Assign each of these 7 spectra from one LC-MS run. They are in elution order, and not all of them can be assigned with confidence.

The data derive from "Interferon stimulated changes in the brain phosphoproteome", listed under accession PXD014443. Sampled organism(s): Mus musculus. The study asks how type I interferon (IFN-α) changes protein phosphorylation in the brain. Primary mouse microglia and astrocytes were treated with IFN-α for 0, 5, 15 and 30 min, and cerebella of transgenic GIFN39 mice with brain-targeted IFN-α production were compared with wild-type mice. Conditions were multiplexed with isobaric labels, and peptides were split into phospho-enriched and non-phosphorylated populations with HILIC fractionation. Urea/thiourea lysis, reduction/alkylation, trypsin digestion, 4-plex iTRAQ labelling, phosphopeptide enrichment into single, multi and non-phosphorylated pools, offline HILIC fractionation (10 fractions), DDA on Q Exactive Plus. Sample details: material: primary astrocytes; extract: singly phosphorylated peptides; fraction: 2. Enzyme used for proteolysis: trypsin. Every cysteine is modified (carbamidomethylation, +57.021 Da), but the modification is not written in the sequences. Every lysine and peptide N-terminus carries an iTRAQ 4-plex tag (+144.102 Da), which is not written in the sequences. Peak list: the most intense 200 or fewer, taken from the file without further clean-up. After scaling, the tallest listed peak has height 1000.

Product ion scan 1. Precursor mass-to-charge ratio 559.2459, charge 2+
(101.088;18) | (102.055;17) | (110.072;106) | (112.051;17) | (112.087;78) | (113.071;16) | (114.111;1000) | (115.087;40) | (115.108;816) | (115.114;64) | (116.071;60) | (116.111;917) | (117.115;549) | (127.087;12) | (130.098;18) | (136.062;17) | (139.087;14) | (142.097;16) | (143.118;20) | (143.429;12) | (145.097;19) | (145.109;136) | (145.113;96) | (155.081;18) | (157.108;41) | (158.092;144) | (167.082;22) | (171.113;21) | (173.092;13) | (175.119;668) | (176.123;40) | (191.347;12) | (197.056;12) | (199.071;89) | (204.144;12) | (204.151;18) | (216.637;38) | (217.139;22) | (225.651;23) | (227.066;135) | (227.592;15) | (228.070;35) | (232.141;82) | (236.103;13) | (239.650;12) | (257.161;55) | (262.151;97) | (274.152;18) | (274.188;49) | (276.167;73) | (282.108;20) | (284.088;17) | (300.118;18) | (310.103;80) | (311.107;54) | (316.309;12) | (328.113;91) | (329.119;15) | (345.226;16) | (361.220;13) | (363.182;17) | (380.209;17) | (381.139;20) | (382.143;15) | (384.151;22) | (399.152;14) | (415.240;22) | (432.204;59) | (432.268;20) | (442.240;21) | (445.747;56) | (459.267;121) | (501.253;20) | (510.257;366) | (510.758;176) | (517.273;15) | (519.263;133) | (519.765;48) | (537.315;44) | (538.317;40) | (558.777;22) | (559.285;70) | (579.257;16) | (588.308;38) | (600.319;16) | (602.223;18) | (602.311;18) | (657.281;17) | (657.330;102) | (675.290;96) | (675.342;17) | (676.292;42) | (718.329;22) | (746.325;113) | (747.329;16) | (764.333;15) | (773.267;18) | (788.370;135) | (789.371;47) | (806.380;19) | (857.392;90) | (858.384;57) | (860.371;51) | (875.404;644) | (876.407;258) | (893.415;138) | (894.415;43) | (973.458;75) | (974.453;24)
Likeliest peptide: SMS[Phospho]ENAVR (99%)
Monoisotopic mass: 1116.4757 Da
Backbone bonds with an ion: 7 of 7
Peak labels:
mz,ion
175.119,y1+ +R
274.188,y2+ +V
345.226,y3+ +A
459.267,y4+ +N
588.308,y5+ +E
232.141,b1+ +S
363.182,b2+ +M
773.267,b5+ +S[Phospho]EN
157.108,y1-H2O+
158.092,y1-NH3+
257.161,y2-NH3+
442.240,y4-NH3+
657.330,y6-H3PO4+
788.370,y7-H3PO4+
432.204,b3-H3PO4+
675.290,b5-H3PO4+
746.325,b6-H3PO4+
204.144,a1+
510.257,precursor-H3PO4++
143.118,internal-AV-CO
171.113,internal-AV
102.055,imm(E)
112.087,imm(R-NH3)
145.109,whole tag
114.111,tag reporter
115.108,tag reporter
115.114,tag reporter
116.111,tag reporter
117.115,tag reporter
176.123,y1+ iso1
510.758,precursor-H3PO4++ iso1
676.292,b5-H3PO4+ iso1
747.329,b6-H3PO4+ iso1
789.371,y7-H3PO4+ iso1

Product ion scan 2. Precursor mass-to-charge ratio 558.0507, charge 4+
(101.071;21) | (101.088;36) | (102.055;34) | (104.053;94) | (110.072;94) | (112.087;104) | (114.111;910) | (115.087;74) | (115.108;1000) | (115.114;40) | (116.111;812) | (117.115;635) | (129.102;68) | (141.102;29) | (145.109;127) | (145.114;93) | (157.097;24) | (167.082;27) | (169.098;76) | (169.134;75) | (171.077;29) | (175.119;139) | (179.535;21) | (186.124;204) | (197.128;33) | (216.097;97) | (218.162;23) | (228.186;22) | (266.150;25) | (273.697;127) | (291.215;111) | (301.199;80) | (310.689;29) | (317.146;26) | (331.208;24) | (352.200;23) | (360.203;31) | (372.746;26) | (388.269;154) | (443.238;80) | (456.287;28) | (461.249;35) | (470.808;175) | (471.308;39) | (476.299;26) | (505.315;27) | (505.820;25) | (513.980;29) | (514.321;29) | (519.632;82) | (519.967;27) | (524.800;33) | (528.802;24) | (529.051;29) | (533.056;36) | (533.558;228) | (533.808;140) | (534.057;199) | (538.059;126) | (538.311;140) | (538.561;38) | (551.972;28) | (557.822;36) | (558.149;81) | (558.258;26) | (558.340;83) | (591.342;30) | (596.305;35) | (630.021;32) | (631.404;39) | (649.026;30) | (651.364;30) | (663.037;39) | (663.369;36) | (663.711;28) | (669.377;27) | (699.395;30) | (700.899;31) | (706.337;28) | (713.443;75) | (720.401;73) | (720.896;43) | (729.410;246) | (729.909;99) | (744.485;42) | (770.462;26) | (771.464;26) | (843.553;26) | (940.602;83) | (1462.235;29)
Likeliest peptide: TNTMNGSKS[Phospho]PVISRPK (80%); alternatively TNTMNGS[Phospho]KSPVISRPK (20%)
The peaks do not settle the modification site.
Peak labels (first sequence):
mz,ion
291.215,y1+ +K
388.269,y2+ +P
631.404,y4+ +SR
744.485,y5+ +I
372.746,y5++
843.553,y6+ +V
940.602,y7+ +P
470.808,y7++
360.203,b2+ +TN
461.249,b3+ +T
706.337,b5+ +MN
186.124,y2-NH3++
505.315,y8-H3PO4++
713.443,y11-H3PO4++
770.462,y12-H3PO4++
443.238,b3-H2O+
596.305,b9-H3PO4++
218.162,a1+
533.558,precursor-H3PO4++++
104.053,imm(M)
112.087,imm(R-NH3)
145.109,whole tag
114.111,tag reporter
115.108,tag reporter
115.114,tag reporter
116.111,tag reporter
117.115,tag reporter
471.308,y7++ iso1
505.820,y8-H3PO4++ iso1
533.808,precursor-H3PO4++++ iso1
534.057,precursor-H3PO4++++ iso2

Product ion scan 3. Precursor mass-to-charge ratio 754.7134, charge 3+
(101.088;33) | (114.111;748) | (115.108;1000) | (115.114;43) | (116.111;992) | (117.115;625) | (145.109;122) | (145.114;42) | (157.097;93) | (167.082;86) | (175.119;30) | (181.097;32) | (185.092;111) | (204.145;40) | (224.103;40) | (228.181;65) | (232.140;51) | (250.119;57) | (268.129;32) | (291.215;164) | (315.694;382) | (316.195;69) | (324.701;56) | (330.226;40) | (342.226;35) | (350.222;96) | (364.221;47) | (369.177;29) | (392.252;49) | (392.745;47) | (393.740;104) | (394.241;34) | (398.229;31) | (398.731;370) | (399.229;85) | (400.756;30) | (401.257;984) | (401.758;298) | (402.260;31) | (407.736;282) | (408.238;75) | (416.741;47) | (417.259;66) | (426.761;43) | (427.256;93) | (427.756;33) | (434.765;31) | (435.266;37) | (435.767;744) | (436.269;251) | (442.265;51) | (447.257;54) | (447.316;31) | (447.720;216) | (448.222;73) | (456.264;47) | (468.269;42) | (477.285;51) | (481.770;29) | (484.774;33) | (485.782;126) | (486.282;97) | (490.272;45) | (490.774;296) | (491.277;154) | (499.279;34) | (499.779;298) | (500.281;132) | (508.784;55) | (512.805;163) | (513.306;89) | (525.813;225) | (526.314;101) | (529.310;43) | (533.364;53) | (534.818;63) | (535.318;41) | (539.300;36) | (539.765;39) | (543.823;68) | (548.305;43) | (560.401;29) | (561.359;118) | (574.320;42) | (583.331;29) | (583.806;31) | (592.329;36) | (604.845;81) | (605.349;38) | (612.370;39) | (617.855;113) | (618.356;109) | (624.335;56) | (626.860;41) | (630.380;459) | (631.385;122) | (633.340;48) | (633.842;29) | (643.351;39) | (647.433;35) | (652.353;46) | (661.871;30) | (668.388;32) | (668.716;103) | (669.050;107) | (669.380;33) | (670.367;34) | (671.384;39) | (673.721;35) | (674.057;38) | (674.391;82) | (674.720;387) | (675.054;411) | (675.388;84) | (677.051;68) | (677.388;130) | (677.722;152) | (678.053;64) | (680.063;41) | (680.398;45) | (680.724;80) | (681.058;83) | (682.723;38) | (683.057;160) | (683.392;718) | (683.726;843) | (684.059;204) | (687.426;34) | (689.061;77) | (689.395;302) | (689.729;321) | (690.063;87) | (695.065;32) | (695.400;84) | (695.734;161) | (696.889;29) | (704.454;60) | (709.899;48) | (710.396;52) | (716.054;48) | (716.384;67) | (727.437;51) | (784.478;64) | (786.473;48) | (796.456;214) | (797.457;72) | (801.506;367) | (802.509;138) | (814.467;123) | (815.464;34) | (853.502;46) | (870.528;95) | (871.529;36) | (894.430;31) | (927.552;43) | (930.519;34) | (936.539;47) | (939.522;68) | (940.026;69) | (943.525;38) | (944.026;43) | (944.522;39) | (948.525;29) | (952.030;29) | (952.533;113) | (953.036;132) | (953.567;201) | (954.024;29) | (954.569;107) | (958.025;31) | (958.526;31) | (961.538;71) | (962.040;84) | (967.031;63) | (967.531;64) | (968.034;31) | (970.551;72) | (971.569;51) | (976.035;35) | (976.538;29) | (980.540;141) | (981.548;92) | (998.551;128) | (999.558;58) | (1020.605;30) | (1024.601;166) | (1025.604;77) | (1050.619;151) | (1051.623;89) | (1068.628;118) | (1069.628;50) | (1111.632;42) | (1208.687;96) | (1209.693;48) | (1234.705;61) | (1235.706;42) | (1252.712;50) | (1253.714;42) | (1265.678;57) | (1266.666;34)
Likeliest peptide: SGKS[Phospho]PSPSPTS[Phospho]PGSLRK (95%); alternatively SGKSPS[Phospho]PSPTS[Phospho]PGSLRK (5%)
The peaks do not settle the modification site.
Monoisotopic mass: 2261.1183 Da
Backbone bonds with an ion: 9 of 16
Peak labels (first sequence):
mz,ion
291.215,y1+ +K
447.316,y2+ +R
560.401,y3+ +L
647.433,y4+ +S
704.454,y5+ +G
801.506,y6+ +P
401.257,y6++
583.806,y9++ +PTS[Phospho]
232.140,b1+ +S
561.359,b3+ +GK
687.426,y5-NH3+
784.478,y6-NH3+
392.252,y6-H2O++
392.745,y6-NH3++
870.528,y7-H3PO4+
435.767,y7-H3PO4++
971.569,y8-H3PO4+
1068.628,y9-H3PO4+
534.818,y9-H3PO4++
1252.712,y11-H3PO4+
626.860,y11-H3PO4++
630.380,b4-H3PO4+
315.694,b4-H3PO4++
727.437,b5-H3PO4+
364.221,b5-H3PO4++
814.467,b6-H3PO4+
894.430,b6-H2O+
407.736,b6-H3PO4++
447.720,b6-H2O++
456.264,b7-H3PO4++
998.551,b8-H3PO4+
499.779,b8-H3PO4++
539.765,b8-H2O++
548.305,b9-H3PO4++
204.145,a1+
533.364,a3+
157.097,internal-PS-CO
167.082,internal-PS-H2O
185.092,internal-PS
330.226,internal-GK
369.177,internal-PSPS
145.109,whole tag
114.111,tag reporter
115.108,tag reporter
115.114,tag reporter
116.111,tag reporter
117.115,tag reporter
316.195,b4-H3PO4++ iso1
401.758,y6++ iso1
402.260,y6++ iso2
408.238,b6-H3PO4++ iso1
436.269,y7-H3PO4++ iso1
448.222,b6-H2O++ iso1
500.281,b8-H3PO4++ iso1
535.318,y9-H3PO4++ iso1
631.385,b4-H3PO4+ iso1
802.509,y6+ iso1
815.464,b6-H3PO4+ iso1
871.529,y7-H3PO4+ iso1
999.558,b8-H3PO4+ iso1
1069.628,y9-H3PO4+ iso1
1253.714,y11-H3PO4+ iso1

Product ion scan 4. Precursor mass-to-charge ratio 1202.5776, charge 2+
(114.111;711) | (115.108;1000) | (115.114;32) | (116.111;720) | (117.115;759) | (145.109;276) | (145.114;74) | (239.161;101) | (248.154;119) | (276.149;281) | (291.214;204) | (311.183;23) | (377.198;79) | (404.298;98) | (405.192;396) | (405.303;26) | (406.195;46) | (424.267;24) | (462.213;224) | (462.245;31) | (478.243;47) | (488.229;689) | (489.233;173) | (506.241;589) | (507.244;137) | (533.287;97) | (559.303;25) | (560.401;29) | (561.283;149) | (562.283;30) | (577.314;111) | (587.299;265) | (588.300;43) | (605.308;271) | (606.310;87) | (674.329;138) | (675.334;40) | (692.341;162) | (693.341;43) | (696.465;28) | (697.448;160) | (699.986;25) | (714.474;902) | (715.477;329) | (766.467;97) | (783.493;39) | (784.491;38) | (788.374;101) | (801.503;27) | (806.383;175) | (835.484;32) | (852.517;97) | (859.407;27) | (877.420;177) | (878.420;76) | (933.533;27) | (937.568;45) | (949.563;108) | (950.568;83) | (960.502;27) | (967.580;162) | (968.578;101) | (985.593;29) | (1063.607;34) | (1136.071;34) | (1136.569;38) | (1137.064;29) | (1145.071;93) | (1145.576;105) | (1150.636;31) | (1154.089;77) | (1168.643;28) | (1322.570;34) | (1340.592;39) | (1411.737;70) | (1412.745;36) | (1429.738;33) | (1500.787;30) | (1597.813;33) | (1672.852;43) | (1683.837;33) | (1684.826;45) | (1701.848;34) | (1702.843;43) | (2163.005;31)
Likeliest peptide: METVSNASSSSNPSS[Phospho]PGRIK (75%); alternatively METVSNASSSSNPS[Phospho]SPGRIK (10%)
The peaks do not settle the modification site.
Peak labels (first sequence):
mz,ion
291.214,y1+ +K
404.298,y2+ +I
560.401,y3+ +R
714.474,y5+ +PG
276.149,b1+ +M
405.192,b2+ +E
506.241,b3+ +T
605.308,b4+ +V
692.341,b5+ +S
806.383,b6+ +N
877.420,b7+ +A
697.448,y5-NH3+
783.493,y6-H3PO4+
967.580,y8-H3PO4+
1429.738,y13-H3PO4+
1500.787,y14-H3PO4+
1701.848,y16-H3PO4+
488.229,b3-H2O+
587.299,b4-H2O+
674.329,b5-H2O+
788.374,b6-H2O+
859.407,b7-H2O+
1322.570,b12-NH3+
248.154,a1+
377.198,a2+
478.243,a3+
577.314,a4+
311.183,internal-PGR
424.267,internal-PGRI
145.109,whole tag
114.111,tag reporter
115.108,tag reporter
115.114,tag reporter
116.111,tag reporter
117.115,tag reporter
405.303,y2+ iso1
406.195,b2+ iso1
489.233,b3-H2O+ iso1
507.244,b3+ iso1
588.300,b4-H2O+ iso1
606.310,b4+ iso1
675.334,b5-H2O+ iso1
693.341,b5+ iso1
715.477,y5+ iso1
784.491,y6-H3PO4+ iso1
878.420,b7+ iso1
968.578,y8-H3PO4+ iso1
1702.843,y16-H3PO4+ iso1

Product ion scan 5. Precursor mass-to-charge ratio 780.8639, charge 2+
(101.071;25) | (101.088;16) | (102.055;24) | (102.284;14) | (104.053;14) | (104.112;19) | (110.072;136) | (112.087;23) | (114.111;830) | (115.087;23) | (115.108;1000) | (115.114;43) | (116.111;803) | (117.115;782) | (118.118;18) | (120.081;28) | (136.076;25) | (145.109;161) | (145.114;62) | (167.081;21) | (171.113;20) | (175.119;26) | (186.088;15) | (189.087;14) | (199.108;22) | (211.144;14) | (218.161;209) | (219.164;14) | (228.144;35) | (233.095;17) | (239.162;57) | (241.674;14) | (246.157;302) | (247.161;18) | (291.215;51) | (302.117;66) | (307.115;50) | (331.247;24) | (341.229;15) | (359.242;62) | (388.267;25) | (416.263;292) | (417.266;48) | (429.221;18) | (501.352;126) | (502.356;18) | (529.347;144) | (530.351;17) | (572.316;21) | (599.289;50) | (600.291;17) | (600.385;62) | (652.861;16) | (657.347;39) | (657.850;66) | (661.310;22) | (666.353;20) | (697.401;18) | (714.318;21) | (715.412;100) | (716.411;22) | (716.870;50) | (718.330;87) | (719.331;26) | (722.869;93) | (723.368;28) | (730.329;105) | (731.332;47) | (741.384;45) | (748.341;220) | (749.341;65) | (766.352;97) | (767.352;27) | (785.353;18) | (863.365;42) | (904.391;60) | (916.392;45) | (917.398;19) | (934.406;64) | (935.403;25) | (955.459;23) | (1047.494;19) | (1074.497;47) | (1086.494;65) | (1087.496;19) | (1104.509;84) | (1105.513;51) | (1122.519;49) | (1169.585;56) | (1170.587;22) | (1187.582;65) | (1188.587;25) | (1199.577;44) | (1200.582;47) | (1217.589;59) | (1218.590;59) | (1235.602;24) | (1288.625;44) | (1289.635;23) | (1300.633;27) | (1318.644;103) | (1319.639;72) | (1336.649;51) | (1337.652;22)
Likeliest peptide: TLGLADSGQRST[Phospho]M (65%); alternatively TLGLADSGQRS[Phospho]TM (30%)
The peaks do not settle the modification site.
Peak labels (first sequence):
mz,ion
246.157,b1+ +T
359.242,b2+ +L
416.263,b3+ +G
529.347,b4+ +L
600.385,b5+ +A
715.412,b6+ +D
572.316,b10++
233.095,y2-H3PO4+
661.310,y6-H3PO4+
748.341,y7-H3PO4+
863.365,y8-H3PO4+
934.406,y9-H3PO4+
1047.494,y10-H3PO4+
1104.509,y11-H3PO4+
1217.589,y12-H3PO4+
341.229,b2-H2O+
697.401,b6-H2O+
657.347,b12-H3PO4++
218.161,a1+
331.247,a2+
388.267,a3+
501.352,a4+
171.113,internal-LG
186.088,internal-GQ
429.221,internal-SGQR
101.071,imm(Q)
104.053,imm(M)
112.087,imm(R-NH3)
145.109,whole tag
114.111,tag reporter
115.108,tag reporter
115.114,tag reporter
116.111,tag reporter
117.115,tag reporter
118.118,tag reporter iso1
219.164,a1+ iso1
247.161,b1+ iso1
417.266,b3+ iso1
502.356,a4+ iso1
530.351,b4+ iso1
716.411,b6+ iso1
749.341,y7-H3PO4+ iso1
935.403,y9-H3PO4+ iso1
1105.513,y11-H3PO4+ iso1
1218.590,y12-H3PO4+ iso1

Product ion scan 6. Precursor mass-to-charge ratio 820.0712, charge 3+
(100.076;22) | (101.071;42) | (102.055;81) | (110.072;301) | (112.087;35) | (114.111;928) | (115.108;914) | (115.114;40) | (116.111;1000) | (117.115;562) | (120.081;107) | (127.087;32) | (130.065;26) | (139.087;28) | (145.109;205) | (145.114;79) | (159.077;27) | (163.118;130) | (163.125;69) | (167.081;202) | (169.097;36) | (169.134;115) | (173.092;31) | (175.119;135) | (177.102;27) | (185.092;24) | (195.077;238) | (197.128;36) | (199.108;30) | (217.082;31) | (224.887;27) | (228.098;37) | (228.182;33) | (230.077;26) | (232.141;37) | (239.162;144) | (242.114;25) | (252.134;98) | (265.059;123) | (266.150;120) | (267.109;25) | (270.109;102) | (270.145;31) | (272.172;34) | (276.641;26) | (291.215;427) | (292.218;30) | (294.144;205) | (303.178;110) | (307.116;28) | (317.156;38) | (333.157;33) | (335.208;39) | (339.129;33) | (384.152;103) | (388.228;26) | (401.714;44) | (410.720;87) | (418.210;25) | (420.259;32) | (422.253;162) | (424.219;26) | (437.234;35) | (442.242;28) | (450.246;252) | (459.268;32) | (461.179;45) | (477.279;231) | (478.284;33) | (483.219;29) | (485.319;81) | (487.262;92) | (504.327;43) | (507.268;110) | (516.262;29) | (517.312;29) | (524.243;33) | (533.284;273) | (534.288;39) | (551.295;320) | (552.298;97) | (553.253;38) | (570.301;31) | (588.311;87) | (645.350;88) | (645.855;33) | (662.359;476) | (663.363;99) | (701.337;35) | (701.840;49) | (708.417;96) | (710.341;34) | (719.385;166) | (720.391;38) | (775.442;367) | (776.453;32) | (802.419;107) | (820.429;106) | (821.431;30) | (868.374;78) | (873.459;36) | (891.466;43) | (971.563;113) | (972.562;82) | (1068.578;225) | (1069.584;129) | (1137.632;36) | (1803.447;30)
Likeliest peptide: SAFTPATAT[Phospho]GSSPSPVLGQGEK (30%); alternatively SAFTPAT[Phospho]ATGSSPSPVLGQGEK (30%); alternatively SAFTPATATGSSPS[Phospho]PVLGQGEK (15%); alternatively SAFTPATATGSS[Phospho]PSPVLGQGEK (15%)
The peaks do not settle the modification site.
Peak labels (first sequence):
mz,ion
291.215,y1+ +K
420.259,y2+ +E
477.279,y3+ +G
662.359,y5+ +GQ
775.442,y6+ +L
388.228,y6++
971.563,y8+ +PV
232.141,b1+ +S
303.178,b2+ +A
450.246,b3+ +F
551.295,b4+ +T
719.385,b6+ +PA
891.466,b8+ +TA
459.268,y3-H2O+
588.311,y4-NH3+
1137.632,y10-H2O+
533.284,b4-H2O+
802.419,b7-H2O+
873.459,b8-H2O+
422.253,a3+
167.081,internal-SP-H2O
169.097,internal-PA
169.134,internal-PV-CO
173.092,internal-AT
185.092,internal-SP
197.128,internal-PV
199.108,internal-TP
252.134,internal-TPA-H2O
270.145,internal-TPA
101.071,imm(Q)
102.055,imm(E)
120.081,imm(F)
145.109,whole tag
114.111,tag reporter
115.108,tag reporter
115.114,tag reporter
116.111,tag reporter
117.115,tag reporter
292.218,y1+ iso1
478.284,y3+ iso1
534.288,b4-H2O+ iso1
552.298,b4+ iso1
663.363,y5+ iso1
720.391,b6+ iso1
776.453,y6+ iso1
972.562,y8+ iso1

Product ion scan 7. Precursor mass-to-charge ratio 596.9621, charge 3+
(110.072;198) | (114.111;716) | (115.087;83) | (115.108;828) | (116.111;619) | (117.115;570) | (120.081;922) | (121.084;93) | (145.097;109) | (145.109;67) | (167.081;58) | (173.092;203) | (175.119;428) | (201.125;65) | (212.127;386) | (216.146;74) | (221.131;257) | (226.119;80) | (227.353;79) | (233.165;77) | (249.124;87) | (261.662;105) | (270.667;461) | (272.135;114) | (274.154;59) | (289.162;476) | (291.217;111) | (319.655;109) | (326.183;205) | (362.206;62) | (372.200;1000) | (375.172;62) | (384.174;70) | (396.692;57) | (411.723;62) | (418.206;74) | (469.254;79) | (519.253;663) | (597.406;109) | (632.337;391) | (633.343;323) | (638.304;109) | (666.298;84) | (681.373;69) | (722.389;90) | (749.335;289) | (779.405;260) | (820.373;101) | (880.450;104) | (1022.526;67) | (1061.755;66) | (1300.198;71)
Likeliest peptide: ASS[Phospho]PVTAATFITENR (75%); alternatively AS[Phospho]SPVTAATFITENR (20%)
The peaks do not settle the modification site.
Peak labels (first sequence):
mz,ion
175.119,y1+ +R
289.162,y2+ +N
418.206,y3+ +E
519.253,y4+ +T
632.337,y5+ +I
779.405,y6+ +F
880.450,y7+ +T
1022.526,y9+ +AA
216.146,b1+ +A
666.298,b5+
272.135,y2-NH3+
372.200,b3-H3PO4+
469.254,b4-H3PO4+
749.335,b6-H2O+
820.373,b7-H2O+
638.304,a5+
145.097,internal-TA-CO
173.092,internal-TA
201.125,internal-VT
221.131,internal-TF-CO
249.124,internal-TF
362.206,internal-TFI
120.081,imm(F)
145.109,whole tag
114.111,tag reporter
115.108,tag reporter
116.111,tag reporter
117.115,tag reporter
121.084,imm(F) iso1
633.343,y5+ iso1